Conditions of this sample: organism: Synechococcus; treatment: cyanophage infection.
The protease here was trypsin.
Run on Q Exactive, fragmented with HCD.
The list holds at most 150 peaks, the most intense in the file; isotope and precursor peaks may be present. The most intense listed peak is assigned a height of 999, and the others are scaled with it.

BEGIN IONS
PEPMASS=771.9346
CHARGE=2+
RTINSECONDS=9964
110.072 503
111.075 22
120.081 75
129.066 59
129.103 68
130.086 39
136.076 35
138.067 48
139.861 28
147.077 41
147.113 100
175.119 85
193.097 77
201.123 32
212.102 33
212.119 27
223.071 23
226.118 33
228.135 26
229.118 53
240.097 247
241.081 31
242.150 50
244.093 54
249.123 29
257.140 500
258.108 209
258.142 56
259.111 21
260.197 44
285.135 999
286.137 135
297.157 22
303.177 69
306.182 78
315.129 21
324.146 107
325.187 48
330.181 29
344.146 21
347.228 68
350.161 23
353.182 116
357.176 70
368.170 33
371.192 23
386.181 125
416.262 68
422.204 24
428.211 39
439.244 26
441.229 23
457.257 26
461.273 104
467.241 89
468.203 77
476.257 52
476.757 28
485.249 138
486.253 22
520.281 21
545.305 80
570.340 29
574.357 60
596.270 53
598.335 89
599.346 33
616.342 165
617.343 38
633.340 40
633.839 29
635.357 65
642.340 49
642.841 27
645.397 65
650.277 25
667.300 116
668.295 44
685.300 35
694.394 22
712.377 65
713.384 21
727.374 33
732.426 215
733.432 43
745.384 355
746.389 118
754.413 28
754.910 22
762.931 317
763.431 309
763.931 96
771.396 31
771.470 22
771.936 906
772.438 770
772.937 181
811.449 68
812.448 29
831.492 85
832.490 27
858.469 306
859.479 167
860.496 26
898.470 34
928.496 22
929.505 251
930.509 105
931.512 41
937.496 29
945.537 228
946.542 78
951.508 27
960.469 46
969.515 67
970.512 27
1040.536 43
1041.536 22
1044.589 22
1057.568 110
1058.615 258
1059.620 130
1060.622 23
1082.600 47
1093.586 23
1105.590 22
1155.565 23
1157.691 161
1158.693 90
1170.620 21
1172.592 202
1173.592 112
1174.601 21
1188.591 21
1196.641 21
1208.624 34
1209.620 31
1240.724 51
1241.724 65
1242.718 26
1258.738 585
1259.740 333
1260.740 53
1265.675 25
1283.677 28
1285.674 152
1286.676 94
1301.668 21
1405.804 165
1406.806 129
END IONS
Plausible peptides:
#1 HFTVLNVSALNSLK (99%)
Modifications: none; Elemental formula: C70H115N19O20; Calculated monoisotopic mass: 1541.8566 Da; Cleavages seen: 13 of 13; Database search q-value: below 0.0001; Order not shown by the fragments: none
Assignments: 110.072 Imm-H, 111.075 Imm-H+i, 120.081 Imm-F, 129.103 y1-H2O, 130.086 y1-NH3, 147.113 y1, 201.123 int. TV, 228.135 int. LN, 249.123 int. FT, 257.140 a2, 258.142 a2+i, 260.197 y2, 285.135 b2, 286.137 b2+i, 347.228 y3, 368.170 b3-H2O, 386.181 b3, 441.229 b8-NH3^2, 457.257 a4, 461.273 y4, 467.241 b4-H2O, 476.257 b9-H2O^2, 476.757 b9-H2O^2+i, 485.249 b4, 486.253 b4+i, 570.340 y11-H2O^2, 574.357 y5, 598.335 b5, 633.340 b12-H2O^2, 633.839 b12-H2O^2+i, 642.340 b12^2, 642.841 b12^2+i, 645.397 y6, 694.394 y13-H2O^2, 712.377 b6, 713.384 b6+i, 732.426 y7, 733.432 y7+i, 762.931 parent-H2O^2, 763.431 parent-H2O^2+i, 763.931 parent-H2O^2+2i, 771.936 parent^2, 772.438 parent^2+i, 772.937 parent^2+2i, 811.449 b7, 812.448 b7+i, 831.492 y8, 832.490 y8+i, 898.470 b8, 945.537 y9, 946.542 y9+i, 951.508 b9-H2O, 969.515 b9, 970.512 b9+i, 1058.615 y10, 1059.620 y10+i, 1060.622 y10+2i, 1082.600 b10, 1157.691 y11, 1158.693 y11+i, 1196.641 b11, 1240.724 y12-H2O, 1241.724 y12-H2O+i, 1242.718 y12-H2O+2i, 1258.738 y12, 1259.740 y12+i, 1260.740 y12+2i, 1265.675 b12-H2O, 1283.677 b12, 1405.804 y13, 1406.806 y13+i